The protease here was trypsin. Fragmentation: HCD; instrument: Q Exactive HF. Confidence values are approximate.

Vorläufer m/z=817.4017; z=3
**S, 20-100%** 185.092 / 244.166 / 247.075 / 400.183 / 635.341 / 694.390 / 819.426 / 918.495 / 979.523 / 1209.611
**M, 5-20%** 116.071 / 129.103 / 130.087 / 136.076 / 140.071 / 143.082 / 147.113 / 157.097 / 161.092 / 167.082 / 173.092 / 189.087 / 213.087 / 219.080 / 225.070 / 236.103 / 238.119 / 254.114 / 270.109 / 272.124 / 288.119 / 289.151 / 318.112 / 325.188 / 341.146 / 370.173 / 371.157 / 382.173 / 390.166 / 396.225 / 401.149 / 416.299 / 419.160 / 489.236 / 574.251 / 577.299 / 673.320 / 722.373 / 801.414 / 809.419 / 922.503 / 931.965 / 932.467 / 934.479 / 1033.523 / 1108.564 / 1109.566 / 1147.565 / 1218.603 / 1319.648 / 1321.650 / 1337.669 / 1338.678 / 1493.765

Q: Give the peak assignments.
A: {"400.183": "int(PSSQ)", "979.523": "y8", "1209.611": "y10", "694.390": "y5", "129.103": "y1-H2O", "136.076": "imm(Y)", "254.114": "int(PSS-H2O)", "416.299": "y3", "147.113": "y1", "809.419": "y6", "1338.678": "y11+i", "130.087": "y1-NH3", "1109.566": "y9+i", "1337.669": "y11", "272.124": "int(PSS)", "161.092": "a2", "1108.564": "y9", "922.503": "y7", "931.965": "y17^2", "1493.765": "y13", "288.119": "int(TEG)", "189.087": "b2", "270.109": "int(TEG-H2O)", "370.173": "int(PSAN)"}

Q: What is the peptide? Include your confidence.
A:
  STPSSQPSANGVQTEGLDYDRLK (prob. 99%)

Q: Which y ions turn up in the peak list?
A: y1, y3, y5, y6, y7, y8, y9, y10, y11, y13 and y17.